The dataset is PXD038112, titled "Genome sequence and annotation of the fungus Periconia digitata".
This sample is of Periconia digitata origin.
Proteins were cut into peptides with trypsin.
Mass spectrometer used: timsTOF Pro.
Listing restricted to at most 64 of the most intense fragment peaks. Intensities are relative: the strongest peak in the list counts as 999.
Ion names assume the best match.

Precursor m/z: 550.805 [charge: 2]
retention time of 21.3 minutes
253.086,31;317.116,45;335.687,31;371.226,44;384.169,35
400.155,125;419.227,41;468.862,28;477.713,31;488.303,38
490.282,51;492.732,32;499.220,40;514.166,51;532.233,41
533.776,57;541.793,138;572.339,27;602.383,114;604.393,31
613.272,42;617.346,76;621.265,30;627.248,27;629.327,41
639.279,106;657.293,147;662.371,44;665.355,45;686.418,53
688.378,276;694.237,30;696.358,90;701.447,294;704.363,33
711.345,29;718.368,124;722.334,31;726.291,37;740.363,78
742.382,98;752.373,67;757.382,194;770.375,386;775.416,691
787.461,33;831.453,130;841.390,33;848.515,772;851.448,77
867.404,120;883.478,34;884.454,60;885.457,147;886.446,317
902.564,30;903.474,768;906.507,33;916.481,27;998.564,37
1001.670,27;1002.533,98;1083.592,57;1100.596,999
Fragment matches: 602.383 [y6], 701.447 [y7 +V], 848.515 [y8 +F], 253.086 [b2 +DH], 400.155 [b3 +F], 499.220 [b4 +V], 657.293 [b6 +TG], 770.375 [b7 +I], 639.279 [b6-H2O], 752.373 [b7-H2O], 742.382 [a7], 541.793 [parent-H2O 2+], 1100.596 [parent], 371.226 [internal VTGI]
Proposed sequence: DHFVTGIIAK [very strong, 99%]
Modified residues: none | Monoisotopic mass: 1099.6026 Da | Explained intensity: 43% | Bond coverage: 5 of 9 | Organism: Periconia digitata | Order not fixed by the main ion series: D1-H2, T5-G6, I8-K10